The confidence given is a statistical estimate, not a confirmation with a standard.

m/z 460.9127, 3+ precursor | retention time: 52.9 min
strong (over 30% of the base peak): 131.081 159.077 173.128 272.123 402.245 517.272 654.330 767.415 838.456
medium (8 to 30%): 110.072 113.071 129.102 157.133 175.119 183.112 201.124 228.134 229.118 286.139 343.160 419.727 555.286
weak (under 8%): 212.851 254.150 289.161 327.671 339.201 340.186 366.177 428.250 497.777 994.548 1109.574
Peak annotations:
m/z 175.12: y1
m/z 289.16: y2
m/z 402.25: y3
m/z 517.27: y4
m/z 654.33: y5
m/z 327.67: y5++
m/z 767.42: y6
m/z 838.46: y7
m/z 419.73: y7++
m/z 994.55: y9
m/z 497.78: y9++
m/z 1109.57: y10
m/z 555.29: y10++
m/z 159.08: b2
m/z 254.15: b3-H2O
m/z 131.08: a2
m/z 173.13: internal SL-CO
m/z 183.11: internal SL-H2O
m/z 201.12: internal SL
m/z 228.13: internal IN
m/z 229.12: internal LD
m/z 272.12: internal DGV
m/z 286.14: internal LDG
m/z 343.16: internal DIN
m/z 366.18: internal IHD
m/z 110.07: H immonium
Shortlist:
* ASLDGVAIHDINR | 99%
PTMs: none
Monoisotopic mass: 1379.7157 Da
Intensity explained: 89%
Neutral mass: 1379.716 Da
Residues whose order the peaks leave open: A1-S2, G5-V6

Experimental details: The sample material stems from Microbacterium sp. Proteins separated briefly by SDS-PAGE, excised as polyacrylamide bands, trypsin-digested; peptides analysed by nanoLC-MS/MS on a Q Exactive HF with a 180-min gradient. Conditions of this sample: strain: Viu2A. Proteins were proteolysed with trypsin. The experiment used Q Exactive HF as its mass spectrometer.